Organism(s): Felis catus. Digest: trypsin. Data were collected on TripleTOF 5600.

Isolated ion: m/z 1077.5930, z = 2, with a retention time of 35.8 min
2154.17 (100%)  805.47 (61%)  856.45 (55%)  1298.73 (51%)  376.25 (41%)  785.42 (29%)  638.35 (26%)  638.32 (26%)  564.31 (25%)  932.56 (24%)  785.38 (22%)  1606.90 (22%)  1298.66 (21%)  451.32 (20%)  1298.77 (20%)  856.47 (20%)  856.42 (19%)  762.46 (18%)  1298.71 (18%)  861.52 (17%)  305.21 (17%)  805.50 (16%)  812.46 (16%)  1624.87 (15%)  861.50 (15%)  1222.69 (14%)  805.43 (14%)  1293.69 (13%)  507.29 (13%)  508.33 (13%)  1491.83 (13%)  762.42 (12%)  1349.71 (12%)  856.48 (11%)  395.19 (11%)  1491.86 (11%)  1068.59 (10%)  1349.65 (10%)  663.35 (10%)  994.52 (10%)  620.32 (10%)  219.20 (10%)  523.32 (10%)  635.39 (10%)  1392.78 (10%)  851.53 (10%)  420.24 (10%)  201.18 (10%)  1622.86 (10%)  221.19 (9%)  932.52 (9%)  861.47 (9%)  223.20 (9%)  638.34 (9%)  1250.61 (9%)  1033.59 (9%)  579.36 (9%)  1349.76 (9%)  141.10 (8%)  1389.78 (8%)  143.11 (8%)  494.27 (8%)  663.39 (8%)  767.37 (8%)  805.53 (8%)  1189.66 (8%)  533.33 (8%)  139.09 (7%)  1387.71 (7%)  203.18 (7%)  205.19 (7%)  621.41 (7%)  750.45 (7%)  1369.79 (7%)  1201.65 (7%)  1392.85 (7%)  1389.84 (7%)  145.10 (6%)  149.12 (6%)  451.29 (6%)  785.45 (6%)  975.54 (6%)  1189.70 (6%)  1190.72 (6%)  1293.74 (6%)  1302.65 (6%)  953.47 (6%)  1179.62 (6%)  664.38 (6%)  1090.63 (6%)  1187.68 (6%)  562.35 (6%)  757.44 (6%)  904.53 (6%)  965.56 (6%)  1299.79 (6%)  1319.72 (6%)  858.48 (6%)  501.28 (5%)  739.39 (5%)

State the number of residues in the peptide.
14 residues long.

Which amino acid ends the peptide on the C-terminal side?
Lysine (K)

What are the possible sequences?
[+304.2054]-AFDFAPPEAVPEQK[+304.2054], high

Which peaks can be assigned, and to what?
376.25 (b1); 395.19 (internal APPE); 451.32 (y1); 523.32 (b2); 562.35 (y2-17); 579.36 (y2); 638.34 (b3); 785.42 (b4); 805.47 (y4); 856.45 (b5); 904.53 (y5); 1068.59 (precursor-18^2); 1179.62 (b8); 1201.65 (y8); 1250.61 (b9); 1298.73 (y9); 1349.71 (b10); 2154.17 (precursor)

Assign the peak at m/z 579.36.
The ion observed at m/z 579.36 is y2. It represents the last 2 residues (QK), charge 1+.